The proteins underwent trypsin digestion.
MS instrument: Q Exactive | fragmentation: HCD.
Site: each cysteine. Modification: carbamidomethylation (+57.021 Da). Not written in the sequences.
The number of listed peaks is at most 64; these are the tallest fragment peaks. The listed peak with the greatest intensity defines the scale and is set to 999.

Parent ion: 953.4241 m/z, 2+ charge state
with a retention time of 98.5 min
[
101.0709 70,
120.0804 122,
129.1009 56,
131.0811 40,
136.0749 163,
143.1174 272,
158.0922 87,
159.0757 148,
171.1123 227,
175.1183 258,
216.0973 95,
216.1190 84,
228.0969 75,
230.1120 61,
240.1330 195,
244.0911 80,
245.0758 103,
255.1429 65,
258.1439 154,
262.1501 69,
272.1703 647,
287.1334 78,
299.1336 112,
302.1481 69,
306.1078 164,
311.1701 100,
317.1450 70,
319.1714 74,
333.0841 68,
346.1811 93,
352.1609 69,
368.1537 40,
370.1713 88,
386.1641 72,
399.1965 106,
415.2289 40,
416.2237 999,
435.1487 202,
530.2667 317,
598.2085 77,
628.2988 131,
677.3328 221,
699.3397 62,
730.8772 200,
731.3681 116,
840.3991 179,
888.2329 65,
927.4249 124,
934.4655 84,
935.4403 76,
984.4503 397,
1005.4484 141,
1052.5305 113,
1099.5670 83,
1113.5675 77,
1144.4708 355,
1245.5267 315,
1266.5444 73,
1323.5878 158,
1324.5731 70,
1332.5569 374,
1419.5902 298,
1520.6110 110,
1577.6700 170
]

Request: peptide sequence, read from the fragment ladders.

A neutral mass of 1904.834 Da follows from the precursor at m/z 953.4241 with charge 2+.

y ions: C-terminus first, starting mass water plus a proton (19.018):
y1 175.1183: +156.1005 = R
y2 262.1501: +87.0318 = S
y3 319.1714: +57.0213 = G
y4 416.2237: +97.0523 = P
y5 530.2667: +114.0430 = N
y6 677.3328: +147.0661 = F
y7 840.3991: +163.0663 = Y
y8 927.4249: +87.0258 = S
y9 984.4503: +57.0254 = G
y10 1144.4708: +160.0205 = C(+57.02)
y11 1245.5267: +101.0559 = T
y12 1332.5569: +87.0302 = S
y13 1419.5902: +87.0333 = S
y15 1577.6700: +158.0798 = perhaps A + S, or G + T (order unknown)
Last y ion to MH+: 328.17 = residues left unassigned

b series, N-terminal end first, starting from the mass of a proton (1.007):
b2 171.1123: +170.1050 = perhaps A + V, or G + L/I (order unknown)
b3 258.1439: +87.0316 = S

Joining the ladders at b 258.1439 and y 1577.6700: 71.03 = A

That gives [170.1050]SA[158.0798]SSTCGSYFNPGSR; these steps do not settle the rest.

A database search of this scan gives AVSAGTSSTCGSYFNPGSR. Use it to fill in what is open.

AV weighs 170.106, for the gap of 170.1050.
GT weighs 158.069, for the gap of 158.0798.
Whole peptide: calculated 1904.832 Da, measured 1904.834.

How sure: 0.99
Labelled peaks: y4 (416.2237) | y9 (984.4503) | y12 (1332.5569) | y10 (1144.4708) | y5 (530.2667) | y11 (1245.5267) | y13 (1419.5902) | a2 (143.1174) | y1 (175.1183) | b2 (171.1123) | y6 (677.3328) | b3-H2O (240.1330) | y7 (840.3991) | y15 (1577.6700) | imm Y (136.0749) | b3 (258.1439) | internal SA (159.0757) | y8 (927.4249) | imm F (120.0804) | y4-NH3 (399.1965) | b4-H2O (311.1701) | internal SAG (216.0973) | y1-NH3 (158.0922) | y3 (319.1714) | internal SAGT (317.1450) | y3-NH3 (302.1481) | y2 (262.1501) | internal AGT (230.1120) | internal SA-CO (131.0811)